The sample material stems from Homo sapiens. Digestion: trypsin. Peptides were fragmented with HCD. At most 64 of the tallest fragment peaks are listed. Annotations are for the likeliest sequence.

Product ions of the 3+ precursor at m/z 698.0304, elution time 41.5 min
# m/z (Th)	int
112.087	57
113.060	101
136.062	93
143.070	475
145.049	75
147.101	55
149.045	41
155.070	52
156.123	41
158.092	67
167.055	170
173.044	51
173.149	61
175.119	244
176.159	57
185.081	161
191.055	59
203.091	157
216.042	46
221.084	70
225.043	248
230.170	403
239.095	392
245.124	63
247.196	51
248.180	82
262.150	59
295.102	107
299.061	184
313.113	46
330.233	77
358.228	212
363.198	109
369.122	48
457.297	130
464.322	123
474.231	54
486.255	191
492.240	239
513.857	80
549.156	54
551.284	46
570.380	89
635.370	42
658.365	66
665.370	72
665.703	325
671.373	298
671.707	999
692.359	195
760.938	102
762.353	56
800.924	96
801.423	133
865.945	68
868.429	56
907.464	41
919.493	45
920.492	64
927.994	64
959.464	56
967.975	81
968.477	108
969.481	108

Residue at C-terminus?
Arginine (R).

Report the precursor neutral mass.
Neutral mass = 3 × (m/z − 1.00728) = 2091.069 Da.

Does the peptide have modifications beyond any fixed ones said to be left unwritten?
Yes - a TMT 6/10/11-plex tag on the N-terminus, a TMT 6/10/11-plex tag on K4 and phosphorylation on Y6.

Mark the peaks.
175.119 y1, 262.150 y2, 363.198 y3, 492.240 y4, 358.228 b1, 457.297 b2, 570.380 b3, 464.322 b4^2, 513.857 b5^2, 635.370 b6^2, 800.924 b9^2, 158.092 y1-NH3, 245.124 y2-NH3, 474.231 y4-H2O, 330.233 a1, 665.370 parent-H3PO4^3, 692.359 parent-NH3^3, 112.087 immonium R-NH3, 216.042 immonium Y(ph), 230.170 tag ion, 801.423 b9^2 isotope

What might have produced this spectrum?
1. (+229.16)-QVIK(+229.16)VY(+79.97)SEDETSR, near certain